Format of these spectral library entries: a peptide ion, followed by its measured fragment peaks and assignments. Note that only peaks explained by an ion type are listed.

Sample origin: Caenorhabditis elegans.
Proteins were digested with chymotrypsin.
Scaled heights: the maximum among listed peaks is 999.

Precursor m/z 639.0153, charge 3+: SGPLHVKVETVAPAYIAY
169.097 451 int. AP
182.081 999 y1
185.129 85 int. IA
201.124 59 int. TV
240.134 140 int. APA
242.113 79 b3
253.118 559 y2
332.161 291 int. PAY
403.198 69 int. APAY
464.262 72 a5
492.257 218 b5
563.330 70 a6
591.325 403 b6
719.420 73 b7
818.487 104 b8
947.533 106 b9
1030.568 126 b10-H2O
1048.578 58 b10
1129.636 196 b11-H2O
1147.648 229 b11
1190.690 152 a12
1200.674 120 b12-H2O
1218.684 921 b12
1297.728 124 b13-H2O
1315.738 323 b13
1358.781 175 a14
1368.766 151 b14-H2O
1386.777 699 b14
1521.843 102 a15
1531.831 61 b15-H2O
1549.840 231 b15
How sure: 0.99

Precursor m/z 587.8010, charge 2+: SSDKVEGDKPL
147.076 119 a2
157.061 22 b2-H2O
175.071 48 b2
226.155 23 int. KP
229.119 34 int. VE
229.155 999 y2
244.129 208 int. DK
272.088 52 b3-H2O
290.098 33 b3
301.151 33 int. GDK
331.161 23 int. SDK
343.198 23 int. DKV
357.250 46 y3
400.183 46 b4-H2O
418.193 97 b4
430.193 32 int. EGDK
430.230 22 int. SDKV
489.267 39 a5
499.252 174 b5-H2O
517.262 277 b5
529.299 52 y5
544.286 23 y10++
640.331 71 y6-H2O
646.304 140 b6
658.342 90 y6
703.327 37 b7
757.408 86 y7
800.344 29 b8-H2O
818.352 143 b8
885.504 65 y8
928.434 32 b9-H2O
946.445 119 b9
1043.499 40 b10
How sure: 0.99

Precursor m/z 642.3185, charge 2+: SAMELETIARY
131.081 163 a2
136.076 49 Y immonium
159.076 184 b2
182.081 44 y1
197.128 73 int. TI-H2O
215.139 118 int. TI
233.095 168 int. ME-CO
261.090 438 int. ME
290.117 168 b3
338.182 84 y2
374.175 84 int. MEL
391.164 54 a4
392.194 38 y3-NH3
401.147 38 b4-H2O
409.220 197 y3
419.160 119 b4
522.303 183 y4
532.244 33 b5
623.352 684 y5
734.383 112 y6-H2O
752.395 925 y6
847.468 56 y7-H2O
865.479 999 y7
976.510 203 y8-H2O
994.522 656 y8
1125.562 342 y9
How sure: 0.99

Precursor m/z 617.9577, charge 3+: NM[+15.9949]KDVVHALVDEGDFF
166.086 999 y1
198.088 98 b2-CH4SO
262.086 257 b2
284.087 78 int. DEG-H2O
302.099 129 int. DEG
313.155 246 y2
417.126 179 int. DEGD
420.706 169 b7++
421.256 70 int. VHAL
504.251 64 b9-NH3++
604.275 81 b5
703.345 112 b6
776.406 90 b7-CH4SO
812.408 83 a7
840.404 84 b7
847.443 252 b8-CH4SO
894.416 77 b8-NH3
911.441 570 b8
960.525 169 b9-CH4SO
996.530 108 a9
1024.524 399 b9
1106.575 60 b10-NH3
1123.593 171 b10
1174.621 89 b11-CH4SO
1221.593 76 b11-NH3
1238.621 365 b11
1367.659 61 b12
1475.714 208 b14-CH4SO
1539.711 177 b14
How sure: 0.99